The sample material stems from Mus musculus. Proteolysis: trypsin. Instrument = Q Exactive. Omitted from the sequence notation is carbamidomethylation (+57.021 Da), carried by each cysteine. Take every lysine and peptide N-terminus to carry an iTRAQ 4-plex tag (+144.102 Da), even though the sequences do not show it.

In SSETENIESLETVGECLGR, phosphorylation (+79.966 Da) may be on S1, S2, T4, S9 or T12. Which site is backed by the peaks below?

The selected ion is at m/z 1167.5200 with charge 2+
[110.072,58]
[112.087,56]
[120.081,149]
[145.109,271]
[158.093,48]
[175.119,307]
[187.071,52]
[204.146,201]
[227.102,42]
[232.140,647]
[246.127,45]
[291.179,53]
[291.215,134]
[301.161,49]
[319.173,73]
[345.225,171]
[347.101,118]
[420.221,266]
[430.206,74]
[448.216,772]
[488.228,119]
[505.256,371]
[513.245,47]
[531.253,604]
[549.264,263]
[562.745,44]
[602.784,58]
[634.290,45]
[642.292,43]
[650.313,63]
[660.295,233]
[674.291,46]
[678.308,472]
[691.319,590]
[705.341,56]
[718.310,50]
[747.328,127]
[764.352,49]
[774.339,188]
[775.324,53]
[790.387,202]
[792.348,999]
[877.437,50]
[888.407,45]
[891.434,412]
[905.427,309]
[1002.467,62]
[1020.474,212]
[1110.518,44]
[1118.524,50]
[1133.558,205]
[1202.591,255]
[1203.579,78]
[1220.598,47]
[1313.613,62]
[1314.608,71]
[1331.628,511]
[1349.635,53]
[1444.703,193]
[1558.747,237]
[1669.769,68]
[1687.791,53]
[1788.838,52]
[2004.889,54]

Site: S9. Peptide: SSETENIES[+79.9663]LETVGECLGR. The site that agrees with y8 at 891.434, y9 at 1020.474 and y10 at 1133.558 is S9 and not T12. b5 at 678.308, b6 at 792.348 and b7 at 905.427 will fit S9 but will not fit T4. The fragment evidence, b3 at 448.216, b5 at 678.308 and b6 at 792.348, agrees with S9 but not with S2.

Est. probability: 99%
Fragment annotation: [(175.119, "y1 +R"), (345.225, "y3 +LG"), (505.256, "y4 +C"), (634.290, "y5 +E"), (691.319, "y6 +G"), (790.387, "y7 +V"), (891.434, "y8 +T"), (1020.474, "y9 +E"), (1133.558, "y10 +L"), (232.140, "b1 +S"), (319.173, "b2 +S"), (448.216, "b3 +E"), (549.264, "b4 +T"), (678.308, "b5 +E"), (792.348, "b6 +N"), (905.427, "b7 +I"), (158.093, "y1-17"), (488.228, "y4-17"), (674.291, "y6-17"), (1002.467, "y9-18"), (1202.591, "y11-98"), (1331.628, "y12-98"), (1444.703, "y13-98"), (1558.747, "y14-98"), (1687.791, "y15-98"), (1788.838, "y16-98"), (301.161, "b2-18"), (430.206, "b3-18"), (531.253, "b4-18"), (660.295, "b5-18"), (774.339, "b6-18"), (775.324, "b6-17"), (888.407, "b7-17"), (204.146, "a1"), (291.179, "a2"), (420.221, "a3"), (650.313, "a5"), (764.352, "a6"), (877.437, "a7"), (1118.524, "prec-98(2+)"), (187.071, "GE internal"), (347.101, "GEC internal"), (112.087, "Imm-R-17"), (145.109, "tag ion")]